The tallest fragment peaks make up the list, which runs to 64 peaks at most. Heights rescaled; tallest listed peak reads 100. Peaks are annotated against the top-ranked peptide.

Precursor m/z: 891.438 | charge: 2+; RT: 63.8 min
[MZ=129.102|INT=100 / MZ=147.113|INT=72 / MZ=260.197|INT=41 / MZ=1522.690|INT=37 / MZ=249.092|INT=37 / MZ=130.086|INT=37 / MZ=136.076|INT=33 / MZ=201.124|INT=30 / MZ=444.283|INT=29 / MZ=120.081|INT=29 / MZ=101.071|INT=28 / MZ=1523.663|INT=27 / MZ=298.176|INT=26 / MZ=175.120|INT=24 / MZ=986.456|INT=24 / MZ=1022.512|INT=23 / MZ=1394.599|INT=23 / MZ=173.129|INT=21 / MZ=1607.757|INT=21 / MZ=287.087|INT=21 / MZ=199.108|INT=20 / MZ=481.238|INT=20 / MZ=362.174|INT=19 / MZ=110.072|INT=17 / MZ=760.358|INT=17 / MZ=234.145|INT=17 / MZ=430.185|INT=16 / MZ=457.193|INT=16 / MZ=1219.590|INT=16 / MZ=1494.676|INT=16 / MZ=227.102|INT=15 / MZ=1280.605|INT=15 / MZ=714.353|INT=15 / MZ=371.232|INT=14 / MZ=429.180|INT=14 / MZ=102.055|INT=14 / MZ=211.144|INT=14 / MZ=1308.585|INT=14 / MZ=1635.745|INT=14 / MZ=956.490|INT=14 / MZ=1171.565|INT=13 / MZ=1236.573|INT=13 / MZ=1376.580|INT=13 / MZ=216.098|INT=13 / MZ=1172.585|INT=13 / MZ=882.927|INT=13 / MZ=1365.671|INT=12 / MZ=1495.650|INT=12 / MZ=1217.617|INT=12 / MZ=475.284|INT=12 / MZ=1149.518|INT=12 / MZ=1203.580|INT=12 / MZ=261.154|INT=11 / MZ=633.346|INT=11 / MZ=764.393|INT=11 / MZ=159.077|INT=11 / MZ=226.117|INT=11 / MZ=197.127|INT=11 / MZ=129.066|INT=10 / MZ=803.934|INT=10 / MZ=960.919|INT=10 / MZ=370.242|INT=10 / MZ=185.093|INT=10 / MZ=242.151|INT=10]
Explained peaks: y1-18 at 129.102, y1 at 147.113, y2 at 260.197, b13 at 1522.690, y1-17 at 130.086, immonium Y at 136.076, immonium F at 120.081, immonium Q at 101.071, b8 at 986.456, y9 at 1022.512, b12 at 1394.599, a14 at 1607.757, b2 at 287.087, b6 at 760.358, b4 at 457.193, a13 at 1494.676, y3-17 at 371.232, immonium E at 102.055, b14 at 1635.745, b10 at 1236.573, precursor-17(2+) at 882.927, y12-17 at 1365.671, y4 at 475.284, b9 at 1149.518, y6 at 633.346, y3-18 at 370.242
Best hit: (fo)-EELGFRPEYSASQLK
Posterior probability: 90%
Molecular formula: C79H120N20O27
Explained intensity: 52%
Cleavages seen: 10 of 14
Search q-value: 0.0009
Species: Homo sapiens
Precursor neutral mass: 1780.861 Da
Order not fixed by the main ion series: E1-E2, L3-G4, F5-R6, P7-E8

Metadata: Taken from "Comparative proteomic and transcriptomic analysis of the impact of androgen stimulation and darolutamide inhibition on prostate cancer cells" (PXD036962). The sample was obtained from Homo sapiens. Sample conditions: strain: VCaP; material: prostate cancer cell line. Digest: trypsin. Fragmentation by HCD; spectra measured on Q Exactive Plus.